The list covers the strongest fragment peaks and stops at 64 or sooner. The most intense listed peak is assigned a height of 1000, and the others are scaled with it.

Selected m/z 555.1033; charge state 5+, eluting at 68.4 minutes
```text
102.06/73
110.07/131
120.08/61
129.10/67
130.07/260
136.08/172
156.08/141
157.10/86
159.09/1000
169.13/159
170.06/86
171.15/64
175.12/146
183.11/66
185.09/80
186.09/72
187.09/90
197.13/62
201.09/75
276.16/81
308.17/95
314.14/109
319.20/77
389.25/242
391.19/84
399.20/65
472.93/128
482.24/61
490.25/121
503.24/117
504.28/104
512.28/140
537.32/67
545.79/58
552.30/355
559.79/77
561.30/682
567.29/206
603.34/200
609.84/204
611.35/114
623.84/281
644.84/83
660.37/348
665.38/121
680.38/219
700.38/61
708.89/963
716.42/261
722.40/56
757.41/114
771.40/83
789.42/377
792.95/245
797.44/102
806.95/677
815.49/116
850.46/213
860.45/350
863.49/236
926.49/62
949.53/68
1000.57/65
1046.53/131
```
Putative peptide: KRGPEEEHLGLLGPVIWAEVGDTIR
Chance of being right: 99%
Formula: C124H199N35O37
Intensity explained: 61%
Protein's organism: Zalophus californianus
Neutral mass: 2770.480 Da
Peak labels:
```text
102.06/73 = imm(E)
110.07/131 = imm(H)
120.08/61 = unknown
129.10/67 = VG-28 internal
130.07/260 = unknown
136.08/172 = unknown
156.08/141 = unknown
157.10/86 = VG internal
159.09/1000 = imm(W)
169.13/159 = PV-28 internal
170.06/86 = unknown
171.15/64 = unknown
175.12/146 = y_1
183.11/66 = unknown
185.09/80 = unknown
186.09/72 = unknown
187.09/90 = unknown
197.13/62 = PV internal
201.09/75 = AE internal
276.16/81 = unknown
308.17/95 = unknown
314.14/109 = unknown
319.20/77 = unknown
389.25/242 = y_3
391.19/84 = unknown
399.20/65 = unknown
472.93/128 = b_13^3
482.24/61 = b_8^2
490.25/121 = unknown
503.24/117 = unknown
504.28/104 = y_4
512.28/140 = unknown
537.32/67 = unknown
545.79/58 = unknown
552.30/355 = unknown
559.79/77 = unknown
561.30/682 = y_5
567.29/206 = b_10^2
603.34/200 = unknown
609.84/204 = unknown
611.35/114 = unknown
623.84/281 = b_11^2
644.84/83 = unknown
660.37/348 = y_6
665.38/121 = unknown
680.38/219 = b_12^2
700.38/61 = b_13-17^2
708.89/963 = b_13^2
716.42/261 = unknown
722.40/56 = unknown
757.41/114 = b_14^2
771.40/83 = y_7-18
789.42/377 = y_7
792.95/245 = unknown
797.44/102 = unknown
806.95/677 = b_15^2
815.49/116 = unknown
850.46/213 = unknown
860.45/350 = y_8
863.49/236 = b_16^2
926.49/62 = unknown
949.53/68 = unknown
1000.57/65 = unknown
1046.53/131 = y_9
```
Likely interfering peptide: HGLPFLGQVILVDEK, charge 3, m/z 555.65; its peaks: y_2 276.16, b_3 308.17, y_3 391.19, y_4 490.25, b_5 552.30, y_5 603.34, b_6 665.38, y_6 716.42, b_7 722.40, y_7 815.49, b_8 850.46, b_9 949.53, y_9 1000.57

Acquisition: The sample was taken from Zalophus californianus. The sample: material: plasma, undepleted. The proteins had been digested by trypsin. The instrument used was Orbitrap Fusion Lumos.